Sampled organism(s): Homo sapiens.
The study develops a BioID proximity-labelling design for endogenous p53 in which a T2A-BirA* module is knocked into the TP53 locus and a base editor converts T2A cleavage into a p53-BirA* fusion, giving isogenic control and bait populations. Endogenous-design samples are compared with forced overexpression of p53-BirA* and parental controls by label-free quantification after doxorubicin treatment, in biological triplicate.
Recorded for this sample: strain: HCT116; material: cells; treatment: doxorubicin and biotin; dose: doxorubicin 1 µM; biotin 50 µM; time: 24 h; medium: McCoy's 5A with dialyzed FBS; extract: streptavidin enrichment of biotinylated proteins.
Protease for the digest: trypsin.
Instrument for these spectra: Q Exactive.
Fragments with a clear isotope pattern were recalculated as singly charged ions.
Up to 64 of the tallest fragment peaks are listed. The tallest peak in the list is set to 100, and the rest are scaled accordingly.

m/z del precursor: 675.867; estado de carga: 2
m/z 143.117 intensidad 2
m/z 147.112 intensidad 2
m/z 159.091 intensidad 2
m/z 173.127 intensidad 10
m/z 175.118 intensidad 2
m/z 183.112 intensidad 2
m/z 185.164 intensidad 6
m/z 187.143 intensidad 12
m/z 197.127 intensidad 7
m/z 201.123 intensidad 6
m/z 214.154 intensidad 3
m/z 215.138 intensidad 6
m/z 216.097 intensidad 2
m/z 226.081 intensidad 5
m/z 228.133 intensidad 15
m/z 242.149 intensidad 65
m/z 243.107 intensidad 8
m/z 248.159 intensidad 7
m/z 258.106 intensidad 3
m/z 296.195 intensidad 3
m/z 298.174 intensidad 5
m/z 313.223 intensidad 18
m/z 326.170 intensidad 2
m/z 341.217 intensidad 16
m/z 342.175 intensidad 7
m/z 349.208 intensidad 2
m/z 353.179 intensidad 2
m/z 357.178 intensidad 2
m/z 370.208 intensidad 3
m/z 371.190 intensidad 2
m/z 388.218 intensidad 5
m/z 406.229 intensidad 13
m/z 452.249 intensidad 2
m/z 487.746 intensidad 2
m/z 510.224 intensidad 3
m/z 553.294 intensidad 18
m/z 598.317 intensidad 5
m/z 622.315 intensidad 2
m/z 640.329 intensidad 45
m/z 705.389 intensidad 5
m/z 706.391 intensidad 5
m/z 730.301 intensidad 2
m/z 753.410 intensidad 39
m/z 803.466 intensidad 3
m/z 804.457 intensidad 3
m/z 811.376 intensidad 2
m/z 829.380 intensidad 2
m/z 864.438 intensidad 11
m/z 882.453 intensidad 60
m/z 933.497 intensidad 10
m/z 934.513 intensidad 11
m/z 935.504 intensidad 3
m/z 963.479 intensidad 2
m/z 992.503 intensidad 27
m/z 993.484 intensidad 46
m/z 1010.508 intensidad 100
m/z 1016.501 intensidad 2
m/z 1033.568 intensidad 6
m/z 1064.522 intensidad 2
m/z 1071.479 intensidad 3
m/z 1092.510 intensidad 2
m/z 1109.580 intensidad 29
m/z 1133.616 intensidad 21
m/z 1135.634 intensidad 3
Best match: AGLVQEISFGTTK [very high, 99%]
Modified residues: none; Formula: C60H99N15O20; Calculated mass: 1349.7191 Da; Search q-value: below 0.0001; Source protein: T-complex protein 1 subunit epsilon (CCT5, P48643); Location: 356-368; Observed mass: 1349.719 Da; Specificity: one end was not made by the enzyme
Ion assignments:
mz,ion
147.112,y1
248.159,y2
349.208,y3
406.229,y4
553.294,y5
640.329,y6
753.410,y7
882.453,y8
1010.508,y9
1109.580,y10
242.149,b3
341.217,b4
598.317,b6
388.218,y4-H2O
622.315,y6-H2O
864.438,y8-H2O
992.503,y9-H2O
993.484,y9-NH3
452.249,b5-NH3
214.154,a3
313.223,a4
173.127,int IS-CO
183.112,int IS-H2O
201.123,int IS
228.133,int VQ
258.106,int QE
353.179,int QEI-H2O
357.178,int VQE
371.190,int QEI